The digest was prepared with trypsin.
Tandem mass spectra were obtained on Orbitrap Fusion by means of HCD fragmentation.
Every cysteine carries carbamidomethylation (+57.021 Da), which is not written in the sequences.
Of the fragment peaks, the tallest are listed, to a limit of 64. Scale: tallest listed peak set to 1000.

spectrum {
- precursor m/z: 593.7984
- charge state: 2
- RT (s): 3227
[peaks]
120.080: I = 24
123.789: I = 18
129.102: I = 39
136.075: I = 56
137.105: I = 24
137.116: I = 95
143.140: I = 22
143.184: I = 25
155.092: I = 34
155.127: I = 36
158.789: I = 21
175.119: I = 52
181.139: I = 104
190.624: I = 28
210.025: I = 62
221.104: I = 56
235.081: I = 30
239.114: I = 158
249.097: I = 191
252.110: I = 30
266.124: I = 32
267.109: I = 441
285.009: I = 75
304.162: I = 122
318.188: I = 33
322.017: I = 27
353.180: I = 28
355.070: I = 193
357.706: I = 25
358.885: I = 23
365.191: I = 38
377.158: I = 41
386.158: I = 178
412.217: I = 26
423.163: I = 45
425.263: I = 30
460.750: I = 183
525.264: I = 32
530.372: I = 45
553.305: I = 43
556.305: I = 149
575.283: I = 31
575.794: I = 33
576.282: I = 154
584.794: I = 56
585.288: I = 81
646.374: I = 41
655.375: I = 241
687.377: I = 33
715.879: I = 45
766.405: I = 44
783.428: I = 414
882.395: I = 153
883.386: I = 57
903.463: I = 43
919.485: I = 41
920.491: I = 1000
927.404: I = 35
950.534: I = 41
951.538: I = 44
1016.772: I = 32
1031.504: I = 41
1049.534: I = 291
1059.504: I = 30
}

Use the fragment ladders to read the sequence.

Precursor m/z 593.7984, charge 2+, neutral mass 1185.582 Da.

y series, read from the C-terminus, beginning at water plus a proton (19.018):
y1 181.139: +162.121 = R(+6.02)
y3 425.263: +244.124 = a gap that may be F + P, or L/I + M (this step gives no order)
y4 556.305: +131.042 = M
y5 655.375: +99.070 = V
y6 783.428: +128.053 = Q
y7 920.491: +137.063 = H
y8 1049.534: +129.043 = E
The last y ion falls 137.06 short of MH+, which corresponds to H

Putting the steps together: HEHQVM[gap 244.124]R[Label:13C(6)]. This is not a full sequence.

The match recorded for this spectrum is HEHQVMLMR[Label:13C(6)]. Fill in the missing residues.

- LM: calculated 244.125, observed 244.124
The peptide's calculated mass is 1185.584 Da.

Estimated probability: 99%
Peak labels: y7 (920.491); b2 (267.109); y6 (783.428); y8 (1049.534); y5 (655.375); b2-H2O (249.097); y7++ (460.750); b3-H2O (386.158); a2 (239.114); y4 (556.305); y1 (181.139); precursor-NH3++ (585.288); precursor-H2O++ (584.794); y6-NH3 (766.405); y7-NH3 (903.463); y8-H2O (1031.504); internal HQV (365.191); y8++ (525.264); internal HQ (266.124); y3 (425.263)